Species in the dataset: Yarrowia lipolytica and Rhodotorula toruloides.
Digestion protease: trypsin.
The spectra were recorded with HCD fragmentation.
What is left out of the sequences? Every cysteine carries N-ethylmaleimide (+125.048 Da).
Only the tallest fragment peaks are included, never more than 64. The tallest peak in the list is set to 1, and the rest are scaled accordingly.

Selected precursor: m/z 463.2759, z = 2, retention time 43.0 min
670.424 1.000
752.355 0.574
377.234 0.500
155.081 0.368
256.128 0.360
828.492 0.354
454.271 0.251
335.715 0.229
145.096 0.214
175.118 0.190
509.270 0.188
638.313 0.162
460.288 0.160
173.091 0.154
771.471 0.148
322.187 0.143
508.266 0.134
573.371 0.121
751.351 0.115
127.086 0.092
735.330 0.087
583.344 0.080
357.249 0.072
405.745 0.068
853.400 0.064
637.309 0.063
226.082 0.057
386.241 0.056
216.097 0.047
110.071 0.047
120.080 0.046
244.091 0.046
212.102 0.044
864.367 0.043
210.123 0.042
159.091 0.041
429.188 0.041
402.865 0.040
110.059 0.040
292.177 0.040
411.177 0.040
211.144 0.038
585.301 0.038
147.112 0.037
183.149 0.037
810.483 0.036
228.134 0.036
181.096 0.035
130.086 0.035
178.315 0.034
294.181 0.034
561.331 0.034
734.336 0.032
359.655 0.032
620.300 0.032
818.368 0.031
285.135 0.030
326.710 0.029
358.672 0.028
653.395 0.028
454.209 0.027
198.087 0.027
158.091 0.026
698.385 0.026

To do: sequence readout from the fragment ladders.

Neutral precursor mass: 924.537 Da, from m/z 463.2759 at charge 2+.

y fragments, read from the C-terminus, starting with one water and one proton (19.018):
y1 175.118: +156.100 = R
y ion 460.288: +285.170 = residues not identified by this step
y ion 573.371: +113.083 = L/I
y ion 670.424: +97.053 = P
y ion 771.471: +101.047 = T
y ion 828.492: +57.021 = G
What remains between the final y ion and the whole peptide (MH+)? 97.05 = P

b series, reading in from the N-terminus, initial value a proton (1.007):
b2 155.081: +154.074 = perhaps G + P (order unknown)
b3 256.128: +101.047 = T

Result: PGTPL<gap 285.170>R, incomplete where a mass is shown. L is written for L/I.

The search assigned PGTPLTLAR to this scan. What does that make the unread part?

Gap 285.170 -> TLA (285.169)
Total: 924.539 Da calculated, 924.537 Da from the precursor.

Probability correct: 99%
Marked peaks: a2 (127.086); b2 (155.081); y1-NH3 (158.091); y1 (175.118); internal PL-CO (183.149); internal PL (211.144); a3 (228.134); b3 (256.128); y6-H2O++ (326.710); y6++ (335.715); y7-H2O++ (377.234); y7++ (386.241); y8-H2O++ (405.745); precursor-H2O++ (454.271); y4 (460.288); y5 (573.371); y6-NH3 (653.395); y6 (670.424); y7 (771.471); y8-H2O (810.483); y8 (828.492)